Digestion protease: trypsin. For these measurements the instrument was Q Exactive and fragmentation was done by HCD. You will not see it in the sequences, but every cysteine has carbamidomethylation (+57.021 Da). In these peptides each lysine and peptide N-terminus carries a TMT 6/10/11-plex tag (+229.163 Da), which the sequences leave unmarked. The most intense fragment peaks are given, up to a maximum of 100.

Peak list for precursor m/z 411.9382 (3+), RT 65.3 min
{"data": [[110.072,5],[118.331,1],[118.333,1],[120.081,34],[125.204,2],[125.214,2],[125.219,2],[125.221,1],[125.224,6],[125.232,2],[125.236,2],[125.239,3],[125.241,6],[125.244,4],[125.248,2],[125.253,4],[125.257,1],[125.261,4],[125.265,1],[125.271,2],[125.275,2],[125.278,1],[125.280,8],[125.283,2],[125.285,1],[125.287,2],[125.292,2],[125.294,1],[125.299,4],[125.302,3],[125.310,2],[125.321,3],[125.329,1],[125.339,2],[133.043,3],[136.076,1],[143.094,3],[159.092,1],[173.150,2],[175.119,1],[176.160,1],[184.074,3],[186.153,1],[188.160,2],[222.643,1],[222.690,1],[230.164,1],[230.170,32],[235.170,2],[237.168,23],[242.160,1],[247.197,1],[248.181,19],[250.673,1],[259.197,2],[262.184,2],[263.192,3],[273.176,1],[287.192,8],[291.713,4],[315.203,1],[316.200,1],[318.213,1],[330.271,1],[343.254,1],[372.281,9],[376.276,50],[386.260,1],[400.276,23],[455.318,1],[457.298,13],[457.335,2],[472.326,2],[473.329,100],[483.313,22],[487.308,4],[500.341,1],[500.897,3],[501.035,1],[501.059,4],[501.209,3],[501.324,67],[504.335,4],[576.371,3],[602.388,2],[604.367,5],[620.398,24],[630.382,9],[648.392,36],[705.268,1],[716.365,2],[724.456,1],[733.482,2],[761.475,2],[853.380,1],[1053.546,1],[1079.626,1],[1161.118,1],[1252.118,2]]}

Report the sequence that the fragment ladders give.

For the precursor at m/z 411.9382 in charge state 3+, the neutral mass is 1232.793 Da.

Series: y; read from: C-terminus; start: water plus a proton (19.018):
y1 376.276: +357.258 = K(+229.16)
y2 473.329: +97.053 = P
y4 733.482: +260.153 = a gap (could be F + L/I, in either order)
Step from the final y ion to the whole peptide (MH+): 500.32 = a gap of unknown composition

b ions, from the N-terminus, starting at a proton (1.007):
b1 287.192: +286.185 = G with the terminal +229.16
b2 400.276: +113.084 = L/I
b3 501.324: +101.048 = T
b4 648.392: +147.068 = F
b5 761.475: +113.083 = L/I
Last b ion to MH+ minus water: 454.31 = a gap (could be K(+229.16) + P, in either order)

Spectrum assigned to GLTFLPK (calc. 1232.790 Da). The ladders do not distinguish L from I.

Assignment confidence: 0.98
Ion assignments:
mz,ion
120.081,immonium F
230.170,cleaved tag
237.168,y_2++
259.197,a_1
287.192,b_1
372.281,a_2
376.276,y_1
400.276,b_2
455.318,y_2-H2O
473.329,y_2
483.313,b_3-H2O
501.324,b_3
620.398,a_4
630.382,b_4-H2O
648.392,b_4
733.482,y_4
761.475,b_5